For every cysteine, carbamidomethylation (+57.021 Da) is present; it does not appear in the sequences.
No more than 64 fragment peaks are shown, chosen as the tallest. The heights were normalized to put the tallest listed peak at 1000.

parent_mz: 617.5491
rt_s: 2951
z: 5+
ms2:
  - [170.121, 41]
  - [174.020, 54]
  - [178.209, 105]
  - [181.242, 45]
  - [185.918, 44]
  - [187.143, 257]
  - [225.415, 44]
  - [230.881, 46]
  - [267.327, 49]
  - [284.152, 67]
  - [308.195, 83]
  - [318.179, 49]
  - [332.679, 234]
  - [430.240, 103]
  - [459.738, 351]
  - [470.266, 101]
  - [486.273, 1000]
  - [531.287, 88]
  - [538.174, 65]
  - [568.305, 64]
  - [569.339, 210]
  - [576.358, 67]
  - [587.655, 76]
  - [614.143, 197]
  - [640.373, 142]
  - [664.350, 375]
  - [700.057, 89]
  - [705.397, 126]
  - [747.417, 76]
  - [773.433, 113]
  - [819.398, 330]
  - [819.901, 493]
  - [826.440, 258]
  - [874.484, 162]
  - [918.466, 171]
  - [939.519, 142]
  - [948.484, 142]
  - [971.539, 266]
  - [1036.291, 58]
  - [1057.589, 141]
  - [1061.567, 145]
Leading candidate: RLAEVAGELIDKLHTGGPAALPPLPHSAPR
Certainty: highly likely
Modifications: none
Bonds covered: 12 of 29
Observed mass: 3082.709 Da
Fragment ions: y5^2 = 284.152, LPP internal = 308.195, y6^2 = 332.679, y4 = 430.240, b4 = 470.266, y9^2 = 486.273, b5 = 569.339, b17^3 = 587.655, prec-NH3^5 = 614.143, b6 = 640.373, y6 = 664.350, b14^2 = 773.433, b8 = 826.440, y8 = 874.484, b9 = 939.519, y9 = 971.539

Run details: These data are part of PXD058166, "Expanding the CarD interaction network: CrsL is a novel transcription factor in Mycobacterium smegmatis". Derived from Mycolicibacterium smegmatis. FLAG pull-downs were used to find interaction partners of the essential transcription factor CarD and of ApeB in Mycobacterium smegmatis. Eluates from CarD-FLAG, ApeB-FLAG and untagged wild-type strains were analysed at exponential and stationary growth phase, one run each. Sample conditions: material: cells; genotype: CarD-FLAG; treatment: anhydrotetracycline induction; dose: 1 ng/mL anhydrotetracycline; time: exponential phase (6 h); medium: Middlebrook 7H9 with 0.2% glycerol and 0.05% Tween 80; extract: anti-FLAG immunoprecipitation eluate. Digestion enzyme: trypsin. Data were collected with HCD fragmentation on Orbitrap Fusion Lumos.